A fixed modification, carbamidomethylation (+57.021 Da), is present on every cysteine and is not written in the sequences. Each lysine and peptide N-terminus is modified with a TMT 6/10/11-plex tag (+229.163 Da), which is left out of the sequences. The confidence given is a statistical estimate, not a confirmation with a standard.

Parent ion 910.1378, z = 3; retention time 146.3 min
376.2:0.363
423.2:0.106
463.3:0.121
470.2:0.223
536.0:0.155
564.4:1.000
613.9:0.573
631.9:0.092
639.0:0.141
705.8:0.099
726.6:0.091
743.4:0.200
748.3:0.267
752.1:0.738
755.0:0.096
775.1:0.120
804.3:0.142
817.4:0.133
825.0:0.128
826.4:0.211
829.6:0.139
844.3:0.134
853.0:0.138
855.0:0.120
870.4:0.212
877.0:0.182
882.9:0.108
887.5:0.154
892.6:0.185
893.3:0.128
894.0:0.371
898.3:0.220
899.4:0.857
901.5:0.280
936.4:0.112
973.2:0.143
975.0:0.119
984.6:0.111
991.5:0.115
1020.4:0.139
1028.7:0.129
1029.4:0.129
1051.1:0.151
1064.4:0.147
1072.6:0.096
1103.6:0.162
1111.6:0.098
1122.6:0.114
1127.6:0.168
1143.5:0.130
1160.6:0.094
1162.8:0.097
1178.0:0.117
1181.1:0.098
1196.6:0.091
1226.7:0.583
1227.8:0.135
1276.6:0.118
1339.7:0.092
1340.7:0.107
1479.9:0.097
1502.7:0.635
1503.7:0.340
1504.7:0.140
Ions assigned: 936.4: y8, 1122.6: y9, 1276.6: y11, 639.0: y11²⁺, 1502.7: y13, 752.1: y13²⁺, 743.4: b5, 844.3: b6, 1127.6: b9, 564.4: b9²⁺, 1226.7: b10, 613.9: b10²⁺, 804.3: b14²⁺, 826.4: b6-H2O, 1227.8: b10 13C, 1503.7: y13 13C
Top hit: EGDVITIIGVPEPGWFEGELEGR
Assignment confidence: 90%
Lower-ranked matches: none found
Modified residues: only the fixed ones
Precursor mass error: -1.6 ppm
Share of listed intensity explained: 41%
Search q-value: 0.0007
Protein: Dynamin-binding protein (DNMBP, Q6XZF7)
Location: 168-190
Taxon: Homo sapiens
Order taken from the database: E1-I5, I7-G9, P11-E12, P13-G14, F16-R23

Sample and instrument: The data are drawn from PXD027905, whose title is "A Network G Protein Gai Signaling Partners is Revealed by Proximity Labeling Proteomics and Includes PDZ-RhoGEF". Biological source: Homo sapiens. The proteins were cleaved with trypsin. The measurements used Orbitrap Fusion as the mass spectrometer and CID for fragmentation. MS2 resolution: low (0.5 m/z tolerance).